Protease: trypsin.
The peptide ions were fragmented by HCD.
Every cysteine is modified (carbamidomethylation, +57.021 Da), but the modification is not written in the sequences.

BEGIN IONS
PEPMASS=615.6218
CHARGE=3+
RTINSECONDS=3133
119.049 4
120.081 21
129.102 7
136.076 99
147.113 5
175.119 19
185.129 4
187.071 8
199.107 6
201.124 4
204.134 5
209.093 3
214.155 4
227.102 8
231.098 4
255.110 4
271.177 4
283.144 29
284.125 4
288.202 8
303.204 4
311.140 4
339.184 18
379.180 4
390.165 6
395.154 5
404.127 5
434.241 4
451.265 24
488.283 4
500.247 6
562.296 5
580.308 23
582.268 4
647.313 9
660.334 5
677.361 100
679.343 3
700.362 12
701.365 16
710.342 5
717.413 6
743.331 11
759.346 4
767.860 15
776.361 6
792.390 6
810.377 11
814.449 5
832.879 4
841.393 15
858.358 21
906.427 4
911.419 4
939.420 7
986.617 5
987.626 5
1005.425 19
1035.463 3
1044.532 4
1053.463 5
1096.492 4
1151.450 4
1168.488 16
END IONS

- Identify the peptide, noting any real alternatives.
  YFDRIN[Deamidated]ENDPEYIR
ID confidence: 0.99

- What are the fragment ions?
  y5 (677.361); Y immonium (136.076); a2 (283.144); y3 (451.265); y4 (580.308); F immonium (120.081); y1 (175.119); y5++ (339.184); b9 (1168.488); y13++ (841.393); y12++ (767.860); b6 (810.377); y2 (288.202); PE internal (227.102); b7 (939.420); PEY internal (390.165); PE-CO internal (199.107); y6 (792.390); DRIN[Deamidated] internal (500.247); y4-H2O (562.296); b8 (1053.463); y5-NH3 (660.334); y11++ (710.342); b4 (582.268); a7 (911.419); y13-NH3++ (832.879); y12-NH3++ (759.346); y2-NH3 (271.177); y7 (906.427); b2 (311.140); y3-NH3 (434.241); y8 (1035.463); PE-H2O internal (209.093)

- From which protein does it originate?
  Gamma-adducin (ADD3, Q9UEY8), residues 24 to 37.

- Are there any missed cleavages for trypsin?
  1 altogether: after R4.